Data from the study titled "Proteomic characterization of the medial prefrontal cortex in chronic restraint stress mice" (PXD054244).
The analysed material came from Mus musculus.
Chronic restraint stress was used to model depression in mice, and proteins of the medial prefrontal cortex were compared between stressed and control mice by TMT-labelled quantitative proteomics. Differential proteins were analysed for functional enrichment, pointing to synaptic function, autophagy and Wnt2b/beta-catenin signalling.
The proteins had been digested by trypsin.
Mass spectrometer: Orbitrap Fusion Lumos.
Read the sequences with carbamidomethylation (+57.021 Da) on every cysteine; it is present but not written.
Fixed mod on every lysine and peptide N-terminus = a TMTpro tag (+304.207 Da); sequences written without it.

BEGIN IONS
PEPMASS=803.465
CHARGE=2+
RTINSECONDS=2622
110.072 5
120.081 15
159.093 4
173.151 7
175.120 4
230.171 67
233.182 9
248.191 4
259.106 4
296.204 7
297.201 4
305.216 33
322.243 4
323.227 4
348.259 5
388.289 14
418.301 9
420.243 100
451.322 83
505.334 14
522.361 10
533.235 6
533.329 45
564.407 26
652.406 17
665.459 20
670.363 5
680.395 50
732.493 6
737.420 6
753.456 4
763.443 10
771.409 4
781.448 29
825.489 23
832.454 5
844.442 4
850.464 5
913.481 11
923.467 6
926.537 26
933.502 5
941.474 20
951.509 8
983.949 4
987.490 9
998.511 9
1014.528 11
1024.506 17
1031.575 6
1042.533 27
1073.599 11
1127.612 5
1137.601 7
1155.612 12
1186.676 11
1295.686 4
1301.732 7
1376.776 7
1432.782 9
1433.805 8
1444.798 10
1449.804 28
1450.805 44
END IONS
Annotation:
- y1 +K, 451.322
- y2 +I, 564.407
- y3 +T, 665.459
- y4 +C, 825.489
- y5 +T, 926.537
- y6 +F, 1073.599
- y7 +L, 1186.676
- b1 +D, 420.243
- b2 +L, 533.329
- b3 +F, 680.395
- b4 +T, 781.448
- b5 +C, 941.474
- b6 +T, 1042.533
- b7 +I, 1155.612
- b4-H2O, 763.443
- b5-H2O, 923.467
- b6-H2O, 1024.506
- b7-H2O, 1137.601
- a2, 505.334
- a3, 652.406
- a4, 753.456
- a5, 913.481
- a6, 1014.528
- a7, 1127.612
- imm F, 120.081
- cleaved tag, 305.216
Suggested sequence: DLFTCTIK
Chance of being right: 0.99
Modified residues: only the fixed ones
Elemental formula: C60[13C]14H122N12[15N]4O20S
Theoretical neutral mass: 1604.9093 Da
Matched intensity: 63%
Backbone bonds with an ion: 7 of 7
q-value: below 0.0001
Taxon: Mus musculus
Precursor neutral mass: 1604.915 Da
Order not fixed by the main ion series: none